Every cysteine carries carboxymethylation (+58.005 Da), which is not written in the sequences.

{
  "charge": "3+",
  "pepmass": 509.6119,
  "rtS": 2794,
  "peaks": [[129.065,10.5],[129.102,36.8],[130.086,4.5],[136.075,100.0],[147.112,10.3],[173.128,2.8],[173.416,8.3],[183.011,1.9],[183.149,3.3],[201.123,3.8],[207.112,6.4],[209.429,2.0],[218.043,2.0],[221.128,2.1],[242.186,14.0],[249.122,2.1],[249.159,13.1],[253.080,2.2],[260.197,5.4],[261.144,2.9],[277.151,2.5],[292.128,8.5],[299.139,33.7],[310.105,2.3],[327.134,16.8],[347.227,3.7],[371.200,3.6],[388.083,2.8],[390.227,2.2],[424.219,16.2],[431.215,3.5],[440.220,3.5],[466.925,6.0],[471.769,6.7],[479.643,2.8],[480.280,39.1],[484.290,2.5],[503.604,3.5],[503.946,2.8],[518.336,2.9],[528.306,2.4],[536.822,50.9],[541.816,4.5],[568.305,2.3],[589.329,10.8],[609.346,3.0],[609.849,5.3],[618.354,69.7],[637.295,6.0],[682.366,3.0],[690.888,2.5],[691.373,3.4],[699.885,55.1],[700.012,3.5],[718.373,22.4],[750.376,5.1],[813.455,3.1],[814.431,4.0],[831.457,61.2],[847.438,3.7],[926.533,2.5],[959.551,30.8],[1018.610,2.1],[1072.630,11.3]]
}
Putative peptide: GAYYLKLENQSLK
Estimated probability: 99%
Also possible: none found
Elemental formula: C70H111N17O21
Theoretical neutral mass: 1525.8140 Da
Error: -0.1 ppm
Intensity explained: 83%
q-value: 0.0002
From protein: 72 kDa type IV collagenase (MMP2, P08253)
Location: 634-646
Species: Homo sapiens
Neutral mass: 1525.814 Da
Residues the ladder does not order: G1-A2, N9-Q10
Interpreted peaks: 129.065 = b2+, 129.102 = y1-H2O+, 130.086 = y1-NH3+, 136.075 = imm. Y, 147.112 = y1+, 173.128 = internal SL-CO, 201.123 = internal SL, 242.186 = y2-H2O+, 260.197 = y2+, 292.128 = b3+, 299.139 = internal YY-CO, 327.134 = internal YY, 347.227 = y3+, 440.220 = internal YYL, 466.925 = y11+++, 471.769 = y8-NH3++, 480.280 = y8++, 503.604 = precursor-H2O+++, 518.336 = internal YLKL, 528.306 = y9-NH3++, 536.822 = y9++, 589.329 = y5+, 609.346 = y10-H2O++, 618.354 = y10++, 691.373 = y11-NH3++, 699.885 = y11++, 718.373 = y6+, 814.431 = y7-NH3+, 831.457 = y7+, 959.551 = y8+, 1072.630 = y9+

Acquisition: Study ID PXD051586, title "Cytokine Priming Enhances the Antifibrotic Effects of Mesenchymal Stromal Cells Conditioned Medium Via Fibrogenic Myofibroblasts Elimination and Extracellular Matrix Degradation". The sample was obtained from Homo sapiens. The sample: strain: adipose-derived mesenchymal stromal cells; material: conditioned medium; treatment: none (resting); extract: proteins retained on 3 kDa filter. enzyme=trypsin. The instrument used was Orbitrap Fusion.